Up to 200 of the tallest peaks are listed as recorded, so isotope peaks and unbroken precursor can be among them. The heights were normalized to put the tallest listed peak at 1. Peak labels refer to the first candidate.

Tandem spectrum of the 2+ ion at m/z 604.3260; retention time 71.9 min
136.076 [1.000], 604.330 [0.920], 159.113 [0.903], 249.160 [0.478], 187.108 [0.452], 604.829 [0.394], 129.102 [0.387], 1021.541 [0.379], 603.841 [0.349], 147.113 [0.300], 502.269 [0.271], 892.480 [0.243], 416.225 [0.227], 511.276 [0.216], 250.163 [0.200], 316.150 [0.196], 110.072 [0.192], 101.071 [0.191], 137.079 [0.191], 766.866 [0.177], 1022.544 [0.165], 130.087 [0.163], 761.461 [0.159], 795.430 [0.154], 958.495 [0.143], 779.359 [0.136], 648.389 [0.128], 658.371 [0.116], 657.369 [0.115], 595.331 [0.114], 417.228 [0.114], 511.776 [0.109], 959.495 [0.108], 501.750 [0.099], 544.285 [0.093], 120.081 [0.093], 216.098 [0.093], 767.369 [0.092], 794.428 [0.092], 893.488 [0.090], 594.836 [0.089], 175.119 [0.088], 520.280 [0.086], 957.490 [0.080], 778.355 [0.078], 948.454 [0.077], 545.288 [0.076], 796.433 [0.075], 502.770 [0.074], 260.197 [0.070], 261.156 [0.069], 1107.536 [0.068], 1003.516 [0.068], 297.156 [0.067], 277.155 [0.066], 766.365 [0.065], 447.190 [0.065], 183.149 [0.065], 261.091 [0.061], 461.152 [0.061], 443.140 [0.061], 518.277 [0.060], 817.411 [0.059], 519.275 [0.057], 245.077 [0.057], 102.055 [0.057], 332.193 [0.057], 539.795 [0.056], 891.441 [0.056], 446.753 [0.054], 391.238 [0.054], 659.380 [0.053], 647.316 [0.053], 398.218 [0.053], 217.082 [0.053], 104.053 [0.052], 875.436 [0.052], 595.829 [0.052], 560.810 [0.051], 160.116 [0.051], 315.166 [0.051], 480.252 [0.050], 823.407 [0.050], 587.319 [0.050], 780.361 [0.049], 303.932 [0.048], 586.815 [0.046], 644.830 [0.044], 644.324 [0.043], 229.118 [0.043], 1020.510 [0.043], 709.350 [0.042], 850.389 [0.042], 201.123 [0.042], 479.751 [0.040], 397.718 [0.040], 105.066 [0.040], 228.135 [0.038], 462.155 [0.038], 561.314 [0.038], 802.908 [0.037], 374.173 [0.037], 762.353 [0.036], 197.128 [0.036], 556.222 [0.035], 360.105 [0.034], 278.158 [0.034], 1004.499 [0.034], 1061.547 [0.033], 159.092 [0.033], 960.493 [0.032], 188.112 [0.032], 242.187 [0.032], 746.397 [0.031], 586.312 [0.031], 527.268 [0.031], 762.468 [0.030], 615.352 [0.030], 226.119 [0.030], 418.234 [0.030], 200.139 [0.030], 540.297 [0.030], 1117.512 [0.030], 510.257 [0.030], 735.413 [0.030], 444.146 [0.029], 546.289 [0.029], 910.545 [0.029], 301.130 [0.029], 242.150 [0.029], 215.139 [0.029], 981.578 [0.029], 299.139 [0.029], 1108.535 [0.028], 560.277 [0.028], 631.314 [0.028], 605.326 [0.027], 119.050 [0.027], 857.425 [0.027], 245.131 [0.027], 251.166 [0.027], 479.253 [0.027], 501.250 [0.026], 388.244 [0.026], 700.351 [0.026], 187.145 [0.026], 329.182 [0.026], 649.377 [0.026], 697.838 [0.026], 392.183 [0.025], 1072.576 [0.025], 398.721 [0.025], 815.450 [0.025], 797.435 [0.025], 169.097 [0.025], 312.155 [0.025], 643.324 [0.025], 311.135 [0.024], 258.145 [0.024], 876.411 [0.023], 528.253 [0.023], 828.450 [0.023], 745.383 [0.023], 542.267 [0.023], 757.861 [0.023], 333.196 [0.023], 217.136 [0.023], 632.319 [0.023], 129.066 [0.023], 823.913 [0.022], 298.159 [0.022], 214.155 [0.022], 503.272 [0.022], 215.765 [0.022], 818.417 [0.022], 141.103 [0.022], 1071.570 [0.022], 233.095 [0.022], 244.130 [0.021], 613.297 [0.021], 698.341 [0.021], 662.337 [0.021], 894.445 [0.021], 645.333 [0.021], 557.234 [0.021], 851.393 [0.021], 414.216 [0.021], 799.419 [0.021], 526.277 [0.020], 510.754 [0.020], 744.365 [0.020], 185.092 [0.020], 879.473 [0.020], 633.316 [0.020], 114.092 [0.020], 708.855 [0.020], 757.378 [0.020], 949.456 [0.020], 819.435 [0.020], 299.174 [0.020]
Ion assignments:
147.113  y1
260.197  y2
391.238  y3
520.280  y4
761.461  y6
446.753  y7(2+)
1021.541  y8
511.276  y8(2+)
560.810  y9(2+)
187.108  b2
316.150  b3
447.190  b4
560.277  b5
817.411  b7
948.454  b8
1061.547  b9
129.102  y1-H2O
130.087  y1-NH3
242.187  y2-H2O
502.269  y4-H2O
169.097  b2-H2O
542.267  b5-H2O
159.113  a2
604.330  p(2+)
374.173  internal EML
102.055  immonium E
104.053  immonium M
160.116  a2 M+1
188.112  b2 M+1
503.272  y4-H2O M+1
511.776  y8(2+) M+1
561.314  y9(2+) M+1
604.829  p(2+) M+1
605.326  p(2+) M+2
762.468  y6 M+1
818.417  b7 M+1
949.456  b8 M+1
1022.544  y8 M+1
Peptide: SVEMLKEMIK, probability 99%
Intensity explained: 38% | Bond coverage: 9 of 9 | Residues whose order the peaks leave open: none
Likely co-fragmented peptide: YLDEDTIYHLQPSGR (3+, m/z 602.96): y1 175.119, b2 277.155, b3 392.183, y4 416.225, y5 544.285, y6 657.369, y7 794.428, b7 850.389, y8 957.490

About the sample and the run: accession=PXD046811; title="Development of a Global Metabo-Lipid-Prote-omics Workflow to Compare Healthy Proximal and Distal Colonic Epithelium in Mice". Derived from Mus musculus. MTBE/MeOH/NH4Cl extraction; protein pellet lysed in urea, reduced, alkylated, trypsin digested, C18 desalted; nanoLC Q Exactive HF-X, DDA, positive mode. Conditions of this sample: genotype: wild type; health: healthy. Digestion protease: trypsin. The measurements used Q Exactive HF-X as the mass spectrometer and HCD for fragmentation.